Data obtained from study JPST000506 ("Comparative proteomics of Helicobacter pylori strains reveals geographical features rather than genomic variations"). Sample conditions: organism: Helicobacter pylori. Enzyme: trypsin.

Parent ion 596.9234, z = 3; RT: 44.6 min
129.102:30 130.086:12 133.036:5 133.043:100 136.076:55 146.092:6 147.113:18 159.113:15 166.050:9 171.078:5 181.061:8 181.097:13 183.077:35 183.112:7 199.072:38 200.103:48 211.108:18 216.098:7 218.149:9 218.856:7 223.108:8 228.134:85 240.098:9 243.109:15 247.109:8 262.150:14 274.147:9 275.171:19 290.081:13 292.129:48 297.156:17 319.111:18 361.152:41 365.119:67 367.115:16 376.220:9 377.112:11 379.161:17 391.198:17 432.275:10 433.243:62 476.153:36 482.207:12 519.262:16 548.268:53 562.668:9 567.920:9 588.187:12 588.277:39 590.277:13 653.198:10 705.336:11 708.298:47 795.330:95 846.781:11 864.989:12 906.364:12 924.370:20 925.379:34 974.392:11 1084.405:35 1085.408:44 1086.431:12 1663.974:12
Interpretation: VQYQSVC[Carbamidomethyl]ESC[Carbamidomethyl]DGTGAK
Estimated confidence: very strong
PTMs: carbamidomethylation on C7 and carbamidomethylation on C10 | Intensity explained: 60% | Backbone bonds with an ion: 12 of 15 | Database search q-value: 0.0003 | Species: Helicobacter pylori | Observed mass: 1787.748 Da
Peak labels:
y(1)-18 129.10
y(1)-17 130.09
imm C(cam) 133.04
imm Y 136.08
y(1) 147.11
b(2)-17 211.11
QS internal 216.10
y(2) 218.15
b(2) 228.13
y(3) 275.17
C[Carbamidomethyl]E internal 290.08
QY internal 292.13
YQS-18 internal 361.15
y(4) 376.22
C[Carbamidomethyl]ES internal 377.11
YQS internal 379.16
b(3) 391.20
y(5) 433.24
y(6) 548.27
b(5)-18 588.28
y(7) 708.30
y(8) 795.33
y(9)-18 906.36
y(9) 924.37
y(10) 1084.41
y(10) iso1 1085.41